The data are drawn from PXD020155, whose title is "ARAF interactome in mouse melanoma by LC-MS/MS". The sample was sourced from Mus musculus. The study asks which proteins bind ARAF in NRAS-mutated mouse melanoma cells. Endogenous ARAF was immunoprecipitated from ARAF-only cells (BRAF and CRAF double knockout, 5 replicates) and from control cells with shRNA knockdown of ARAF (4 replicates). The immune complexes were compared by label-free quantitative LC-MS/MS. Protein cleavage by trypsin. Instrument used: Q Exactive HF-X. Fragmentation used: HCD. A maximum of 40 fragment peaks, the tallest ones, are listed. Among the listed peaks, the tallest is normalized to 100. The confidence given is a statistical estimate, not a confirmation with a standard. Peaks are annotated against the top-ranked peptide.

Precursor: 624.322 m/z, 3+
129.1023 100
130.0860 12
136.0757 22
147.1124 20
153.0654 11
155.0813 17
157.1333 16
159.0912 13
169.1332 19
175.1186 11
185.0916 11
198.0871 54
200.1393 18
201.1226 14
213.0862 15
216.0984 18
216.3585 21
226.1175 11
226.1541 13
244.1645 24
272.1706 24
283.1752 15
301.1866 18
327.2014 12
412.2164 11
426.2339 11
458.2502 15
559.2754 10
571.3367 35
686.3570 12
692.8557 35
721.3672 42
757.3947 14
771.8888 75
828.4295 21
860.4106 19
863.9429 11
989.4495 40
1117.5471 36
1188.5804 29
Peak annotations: 771.8888 -> y14 2+, 198.0871 -> b3-H2O, 721.3672 -> y13 2+, 989.4495 -> y8, 1117.5471 -> y9, 692.8557 -> y12 2+, 571.3367 -> y4, 1188.5804 -> y10, 272.1706 -> y2, 828.4295 -> y15 2+, 860.4106 -> y7, 216.0984 -> b3, 200.1393 -> int AK, 155.0813 -> int GP, 458.2502 -> y3, 757.3947 -> y6, 159.0912 -> imm(W), 686.3570 -> y5, 863.9429 -> y16 2+, 175.1186 -> y1, 412.2164 -> b5-H2O, 559.2754 -> y9 2+
Hits:
- GSAITGPVAKECADLWPR, confident, 99%
Modified residues: none | Calculated mass: 1869.9407 Da | Share of listed intensity explained: 61% | Protein: Large ribosomal subunit protein uL14 (Rpl23, P62830) | Taxon: Mus musculus | Precursor neutral mass: 1869.944 Da | Residues the ladder does not order: G1-S2, P7-V8